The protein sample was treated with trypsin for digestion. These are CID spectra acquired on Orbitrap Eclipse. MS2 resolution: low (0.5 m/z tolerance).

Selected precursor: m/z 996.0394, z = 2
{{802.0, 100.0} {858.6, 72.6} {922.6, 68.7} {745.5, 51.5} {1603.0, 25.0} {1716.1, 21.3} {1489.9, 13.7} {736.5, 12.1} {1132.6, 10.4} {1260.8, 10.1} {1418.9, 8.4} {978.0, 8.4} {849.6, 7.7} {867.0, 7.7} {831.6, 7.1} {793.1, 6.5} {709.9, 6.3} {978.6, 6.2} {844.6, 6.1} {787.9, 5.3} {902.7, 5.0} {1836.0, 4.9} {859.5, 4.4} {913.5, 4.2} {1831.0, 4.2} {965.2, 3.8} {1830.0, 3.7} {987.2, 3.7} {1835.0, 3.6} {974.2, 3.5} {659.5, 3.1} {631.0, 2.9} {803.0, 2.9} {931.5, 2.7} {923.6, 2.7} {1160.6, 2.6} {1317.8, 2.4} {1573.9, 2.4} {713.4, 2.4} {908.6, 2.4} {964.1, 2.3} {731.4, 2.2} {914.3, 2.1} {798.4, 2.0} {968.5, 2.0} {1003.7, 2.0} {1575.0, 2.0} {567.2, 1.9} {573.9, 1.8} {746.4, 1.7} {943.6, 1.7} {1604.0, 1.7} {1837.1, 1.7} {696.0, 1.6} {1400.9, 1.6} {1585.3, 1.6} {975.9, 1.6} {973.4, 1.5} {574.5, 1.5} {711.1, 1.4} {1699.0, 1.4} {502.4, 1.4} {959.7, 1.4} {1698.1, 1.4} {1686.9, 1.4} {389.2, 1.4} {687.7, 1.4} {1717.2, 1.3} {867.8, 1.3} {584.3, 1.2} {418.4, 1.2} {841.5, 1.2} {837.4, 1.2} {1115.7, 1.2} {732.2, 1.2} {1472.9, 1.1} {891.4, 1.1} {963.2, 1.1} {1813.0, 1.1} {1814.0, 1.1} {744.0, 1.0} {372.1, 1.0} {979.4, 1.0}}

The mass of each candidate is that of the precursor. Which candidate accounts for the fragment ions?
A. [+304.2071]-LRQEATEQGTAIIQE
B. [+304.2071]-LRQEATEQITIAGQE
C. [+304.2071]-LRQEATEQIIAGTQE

The answer is A. Matches (b and y ions) = 26 for A, 17 for B and 18 for C.

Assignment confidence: 0.99
Ion assignments: y4 = 502.4, y7 = 731.4, y11 = 1160.6, y14 = 1573.9, b4 = 831.6, b5 = 902.7, b6 = 1003.7, b7 = 1132.6, b8 = 1260.8, b8²⁺ = 631.0, b9 = 1317.8, b9²⁺ = 659.5, b10 = 1418.9, b11 = 1489.9, b11²⁺ = 745.5, b12 = 1603.0, b12²⁺ = 802.0, b13 = 1716.1, b13²⁺ = 858.6, b14²⁺ = 922.6, y7-H2O = 713.4, b11-H2O²⁺ = 736.5, precursor-H2O²⁺ = 987.2, b12 iso1 = 1604.0, b13 iso1 = 1717.2